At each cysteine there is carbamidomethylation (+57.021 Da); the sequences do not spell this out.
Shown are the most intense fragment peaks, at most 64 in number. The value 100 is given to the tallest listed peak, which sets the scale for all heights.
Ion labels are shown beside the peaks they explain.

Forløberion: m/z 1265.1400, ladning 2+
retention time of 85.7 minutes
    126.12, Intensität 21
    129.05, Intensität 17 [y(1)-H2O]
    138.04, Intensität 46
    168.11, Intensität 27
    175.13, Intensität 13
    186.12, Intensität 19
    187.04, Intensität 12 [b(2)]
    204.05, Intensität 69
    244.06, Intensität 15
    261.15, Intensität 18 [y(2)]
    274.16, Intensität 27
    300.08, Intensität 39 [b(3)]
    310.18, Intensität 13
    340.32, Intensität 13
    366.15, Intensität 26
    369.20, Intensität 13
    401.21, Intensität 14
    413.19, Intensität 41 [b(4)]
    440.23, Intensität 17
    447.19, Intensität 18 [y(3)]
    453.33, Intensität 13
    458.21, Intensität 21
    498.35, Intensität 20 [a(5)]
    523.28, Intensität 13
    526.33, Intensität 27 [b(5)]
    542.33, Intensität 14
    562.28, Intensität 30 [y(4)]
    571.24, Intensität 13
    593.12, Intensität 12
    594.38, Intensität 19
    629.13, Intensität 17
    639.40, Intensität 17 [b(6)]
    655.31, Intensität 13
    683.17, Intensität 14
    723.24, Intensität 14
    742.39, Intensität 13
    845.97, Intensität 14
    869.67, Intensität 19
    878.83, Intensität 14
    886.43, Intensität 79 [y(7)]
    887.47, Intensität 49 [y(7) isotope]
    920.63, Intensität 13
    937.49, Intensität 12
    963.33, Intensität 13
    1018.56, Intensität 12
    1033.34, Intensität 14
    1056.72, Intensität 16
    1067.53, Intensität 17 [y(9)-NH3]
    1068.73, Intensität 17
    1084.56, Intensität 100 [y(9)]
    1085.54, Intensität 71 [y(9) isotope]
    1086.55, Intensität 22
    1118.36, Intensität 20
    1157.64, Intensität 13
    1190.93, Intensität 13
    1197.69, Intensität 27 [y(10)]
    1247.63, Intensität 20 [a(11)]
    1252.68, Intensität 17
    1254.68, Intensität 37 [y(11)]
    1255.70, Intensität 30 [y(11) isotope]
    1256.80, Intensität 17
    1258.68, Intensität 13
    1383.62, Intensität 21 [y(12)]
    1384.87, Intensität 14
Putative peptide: GEILLLECFAEGLPTPQVDWNK
Confidence: confident
Elemental formula: C115H177N27O35S; Monoisotopic mass: 2528.2621 Da; Precursor error: +1.3 ppm; Explained intensity: 47%; Backbone bonds with an ion: 13 of 21; Protein match: Neural cell adhesion molecule L1-like protein (CHL1, O00533); Organism: Homo sapiens; Observed mass: 2528.265 Da; Order not shown by the fragments: G1-E2, E7-A10, P14-T15, P16-V18, N21-K22

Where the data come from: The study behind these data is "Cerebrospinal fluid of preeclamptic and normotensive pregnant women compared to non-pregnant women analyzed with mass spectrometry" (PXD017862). The biological material was derived from Homo sapiens. Conditions of this sample: material: cerebrospinal fluid; clinical group: non-pregnant. Proteolysis was carried out with trypsin. These are HCD spectra acquired on Orbitrap Fusion Lumos. Fragments were measured at unit resolution, so match them within 0.5 m/z.